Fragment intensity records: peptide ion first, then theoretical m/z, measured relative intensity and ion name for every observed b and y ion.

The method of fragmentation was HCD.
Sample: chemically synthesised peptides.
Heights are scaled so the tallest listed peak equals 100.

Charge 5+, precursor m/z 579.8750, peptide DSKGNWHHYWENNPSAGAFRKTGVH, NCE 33
156.077:100 = y1|203.066:2 = b2|255.145:4 = y2|312.167:4 = y3|331.161:1 = b3|388.183:1 = b4|
409.891:40 = y12+++|413.214:2 = y4|422.743:2 = y7++|437.860:5 = b10+++|458.262:3 = y8++|480.874:3 = b11+++|
481.715:6 = b8++|486.772:20 = y9++|502.226:2 = b5|518.888:4 = b12+++|522.291:31 = y10++|556.903:1 = b13+++|
563.247:8 = b9++|565.807:32 = y11++|614.333:32 = y12++|656.286:6 = b10++|720.808:8 = b11++|777.829:10 = b12++|
825.364:3 = b7|834.851:5 = b13++|962.423:1 = b8

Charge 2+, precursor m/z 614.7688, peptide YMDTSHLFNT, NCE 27
120.066:39 = y1|234.108:18 = y2|295.111:30 = b2|381.177:2 = y3|410.138:10 = b3|424.684:3 = b7++|
498.218:3 = b8++|533.237:2 = y9++|631.320:8 = y5|718.352:8 = y6|735.277:10 = b6|819.400:14 = y7|
848.361:22 = b7|934.427:100 = y8|995.429:32 = b8|1065.467:29 = y9

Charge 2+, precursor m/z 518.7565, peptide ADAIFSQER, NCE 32
175.119:6 = y1|187.071:16 = b2|258.108:33 = b3|304.162:2 = y2|371.193:3 = b4|432.220:4 = y3|
519.252:32 = y4|666.321:100 = y5|779.405:19 = y6|850.442:12 = y7|965.469:2 = y8

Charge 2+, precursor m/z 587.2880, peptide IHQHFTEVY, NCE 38
182.081:100 = y1|251.150:51 = b2|281.150:22 = y2|332.172:19 = b5++|379.209:49 = b3|382.696:23 = b6++|
447.217:22 = b7++|516.268:39 = b4|663.336:18 = b5|764.384:18 = b6|893.426:20 = b7

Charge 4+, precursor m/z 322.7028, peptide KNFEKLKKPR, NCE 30
136.589:11 = y2++|175.119:36 = y1|243.145:1 = b2|264.684:5 = y4++|272.172:100 = y2|321.227:9 = y5++|
349.222:2 = y8+++|385.274:8 = y6++|387.236:3 = y9+++|390.214:3 = b3|400.267:23 = y3|444.769:2 = b7++|
449.795:10 = y7++|523.329:11 = y8++|528.362:17 = y4|641.446:11 = y5|769.541:1 = y6

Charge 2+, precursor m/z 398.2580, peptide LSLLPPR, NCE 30
175.119:25 = y1|201.123:26 = b2|272.172:6 = y2|314.207:6 = b3|369.224:100 = y3|482.309:45 = y4|
595.393:50 = y5|682.425:49 = y6

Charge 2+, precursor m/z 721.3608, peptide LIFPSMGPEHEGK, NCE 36
147.113:6 = y1|204.134:18 = y2|227.175:100 = b2|333.177:11 = y3|374.244:4 = b3|377.180:6 = y7++|
442.700:3 = y8++|470.236:36 = y4|486.216:7 = y9++|534.743:54 = y10++|608.277:9 = y11++|696.331:37 = y6|
753.353:65 = y7|884.393:40 = y8|971.425:74 = y9|1068.478:93 = y10|1215.546:19 = y11

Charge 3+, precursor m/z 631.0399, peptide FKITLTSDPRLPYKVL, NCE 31
132.102:5 = y1|231.170:24 = y2|276.171:39 = b2|359.265:5 = y3|389.255:20 = b3|490.302:6 = b4|
493.313:100 = y8++|603.386:6 = b5|619.381:1 = y5|636.869:2 = b11++|644.867:4 = y11++|701.409:3 = y12++|
704.434:3 = b6|751.932:9 = y13++|766.927:3 = b13++|808.475:11 = y14++|830.975:3 = b14++|906.493:25 = b8|
985.619:11 = y8|1288.726:2 = y11

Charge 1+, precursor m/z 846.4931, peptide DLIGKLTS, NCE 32
229.118:85 = b2|320.182:3 = y3|342.202:43 = b3|399.224:27 = b4|448.277:24 = y4|505.298:48 = y5|
527.319:19 = b5|618.382:15 = y6|640.403:100 = b6|741.451:31 = b7

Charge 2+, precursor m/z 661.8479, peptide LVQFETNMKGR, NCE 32
175.119:20 = y1|213.160:30 = b2|232.140:14 = y2|341.218:29 = b3|353.687:4 = y6++|360.235:12 = y3|
418.208:2 = y7++|491.276:9 = y4|491.742:13 = y8++|555.772:27 = y9++|605.319:31 = y5|617.329:2 = b5|
706.366:42 = y6|835.409:57 = y7|982.477:100 = y8|1110.536:62 = y9|1209.604:4 = y10